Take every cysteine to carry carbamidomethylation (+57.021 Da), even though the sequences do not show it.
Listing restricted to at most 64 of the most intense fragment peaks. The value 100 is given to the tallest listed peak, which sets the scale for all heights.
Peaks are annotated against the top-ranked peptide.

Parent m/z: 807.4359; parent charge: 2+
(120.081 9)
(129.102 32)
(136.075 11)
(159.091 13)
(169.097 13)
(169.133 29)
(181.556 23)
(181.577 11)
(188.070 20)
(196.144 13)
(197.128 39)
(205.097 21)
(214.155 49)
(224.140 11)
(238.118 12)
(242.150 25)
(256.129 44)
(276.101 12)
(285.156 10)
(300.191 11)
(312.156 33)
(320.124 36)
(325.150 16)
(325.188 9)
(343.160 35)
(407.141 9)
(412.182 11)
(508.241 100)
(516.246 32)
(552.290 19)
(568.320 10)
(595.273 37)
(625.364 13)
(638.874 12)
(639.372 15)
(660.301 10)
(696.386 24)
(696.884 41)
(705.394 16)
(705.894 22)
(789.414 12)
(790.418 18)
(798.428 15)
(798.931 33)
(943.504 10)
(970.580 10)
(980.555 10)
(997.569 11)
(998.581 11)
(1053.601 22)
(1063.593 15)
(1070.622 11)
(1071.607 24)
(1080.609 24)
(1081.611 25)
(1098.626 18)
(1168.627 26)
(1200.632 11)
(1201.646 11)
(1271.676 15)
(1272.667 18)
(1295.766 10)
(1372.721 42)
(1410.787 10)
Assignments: {"immonium W": 159.091, "internal PV-CO": 169.133, "internal PV": 197.128, "y1": 205.097, "a2": 214.155, "b2-H2O": 224.140, "b2": 242.150, "internal PVD": 312.156, "y2": 320.124, "b3-H2O": 325.188, "y4": 516.246, "b12-H2O++": 638.874, "b12-NH3++": 639.372, "b13-H2O++": 696.386, "b13-NH3++": 696.884, "b13++": 705.394, "b13++ 13C": 705.894, "p-H2O++": 798.428, "p-NH3++": 798.931, "y8": 943.504, "b9-NH3": 980.555, "b9": 997.569, "b9 13C": 998.581, "y9": 1071.607, "b10-H2O": 1080.609, "b10-NH3": 1081.611, "b10": 1098.626, "y10": 1200.632, "y11": 1271.676, "y12": 1372.721}
Potential peptides:
- QLTAEKRVATPVDW, 0.99
Modifications: none
Elemental formula: C72H116N20O22
Monoisotopic mass: 1612.8573 Da
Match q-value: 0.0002

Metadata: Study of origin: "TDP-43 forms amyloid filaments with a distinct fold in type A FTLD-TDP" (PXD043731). Organism: Homo sapiens. Protease used: chymotrypsin. The measurements used Orbitrap Eclipse as the mass spectrometer and HCD for fragmentation.